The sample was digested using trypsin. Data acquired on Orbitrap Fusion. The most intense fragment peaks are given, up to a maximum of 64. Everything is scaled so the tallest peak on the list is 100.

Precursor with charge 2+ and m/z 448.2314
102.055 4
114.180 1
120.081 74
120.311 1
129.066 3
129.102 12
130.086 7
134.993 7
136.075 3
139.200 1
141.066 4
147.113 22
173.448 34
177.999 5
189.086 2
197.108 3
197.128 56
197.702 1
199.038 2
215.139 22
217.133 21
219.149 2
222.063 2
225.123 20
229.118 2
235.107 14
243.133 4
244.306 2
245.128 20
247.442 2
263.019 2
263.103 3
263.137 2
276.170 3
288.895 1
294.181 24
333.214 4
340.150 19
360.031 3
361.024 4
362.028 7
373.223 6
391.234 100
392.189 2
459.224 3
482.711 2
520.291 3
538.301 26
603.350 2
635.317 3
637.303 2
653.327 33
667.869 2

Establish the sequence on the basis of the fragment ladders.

Precursor neutral mass is 894.448 Da (m/z 448.2314, charge state 2+).

y series read C-terminus first; origin at water plus a proton (19.018):
y1 147.113: +128.095 = K
y2 294.181: +147.068 = F
y3 391.234: +97.053 = P
y4 538.301: +147.067 = F
y5 653.327: +115.026 = D
Beyond the last y ion, up to the whole peptide (MH+): 242.13 = tentatively E + L/I, or K + N, order unknown

Putting the steps together: <gap 242.13>DFPFK. This is not a full sequence.

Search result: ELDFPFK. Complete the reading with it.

242.13 Da is EL, whose residues add up to 242.127.
Whole peptide: calculated 894.449 Da, measured 894.448.

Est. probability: 0.99
Peak identities:
- y1 +K, 147.113
- y2 +F, 294.181
- y3 +P, 391.234
- y4 +F, 538.301
- y5 +D, 653.327
- b2 +EL, 243.133
- y1-H2O, 129.102
- y1-NH3, 130.086
- y2-H2O, 276.170
- y3-H2O, 373.223
- y4-H2O, 520.291
- y5-H2O, 635.317
- b2-H2O, 225.123
- b3-H2O, 340.150
- a1, 102.055
- a2, 215.139
- internal FP-CO, 217.133
- internal LD, 229.118
- internal DF-CO, 235.107
- internal FP, 245.128
- internal DF, 263.103
- imm. F, 120.081